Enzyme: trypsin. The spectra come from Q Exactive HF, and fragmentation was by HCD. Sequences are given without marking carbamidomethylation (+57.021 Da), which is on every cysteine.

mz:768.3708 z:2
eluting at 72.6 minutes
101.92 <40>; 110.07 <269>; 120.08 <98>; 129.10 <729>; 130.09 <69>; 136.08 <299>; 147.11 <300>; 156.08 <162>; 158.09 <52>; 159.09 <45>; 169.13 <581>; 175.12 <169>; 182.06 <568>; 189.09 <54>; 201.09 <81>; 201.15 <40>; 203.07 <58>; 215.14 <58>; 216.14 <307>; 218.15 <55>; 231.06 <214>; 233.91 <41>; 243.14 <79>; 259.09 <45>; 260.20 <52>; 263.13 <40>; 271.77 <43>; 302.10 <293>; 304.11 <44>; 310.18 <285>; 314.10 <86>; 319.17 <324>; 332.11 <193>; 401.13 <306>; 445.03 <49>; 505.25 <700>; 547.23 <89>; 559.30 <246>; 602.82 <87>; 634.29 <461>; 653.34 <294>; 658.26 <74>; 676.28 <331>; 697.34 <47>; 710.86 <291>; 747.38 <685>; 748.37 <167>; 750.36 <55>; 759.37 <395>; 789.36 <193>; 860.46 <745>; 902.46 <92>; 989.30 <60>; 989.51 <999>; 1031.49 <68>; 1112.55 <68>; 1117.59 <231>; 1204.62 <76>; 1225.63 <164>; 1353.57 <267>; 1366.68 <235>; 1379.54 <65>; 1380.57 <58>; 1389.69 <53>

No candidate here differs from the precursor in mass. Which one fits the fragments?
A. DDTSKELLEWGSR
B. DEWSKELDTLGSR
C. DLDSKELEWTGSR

A; DDTSKELLEWGSR. Match counts for b and y ions: 20 for A, 3 for B and 3 for C.

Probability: 99%
Fragment assignments: y1 = 175.12; y3 = 319.17; y4 = 505.25; y5 = 634.29; y6 = 747.38; y7 = 860.46; y8 = 989.51; y9 = 1117.59; y9(2+) = 559.30; y10 = 1204.62; y10(2+) = 602.82; y11(2+) = 653.34; y12(2+) = 710.86; b2 = 231.06; b3 = 332.11; b5 = 547.23; b6 = 676.28; b7 = 789.36; b8 = 902.46; b9 = 1031.49; y1-17 = 158.09; b3-18 = 314.10; b4-18 = 401.13; b6-18 = 658.26; a2 = 203.07; a3 = 304.11; p-18(2+) = 759.37; int(TS) = 189.09; int(EL-28) = 215.14; int(SK) = 216.14; int(EL) = 243.14; imm. W = 159.09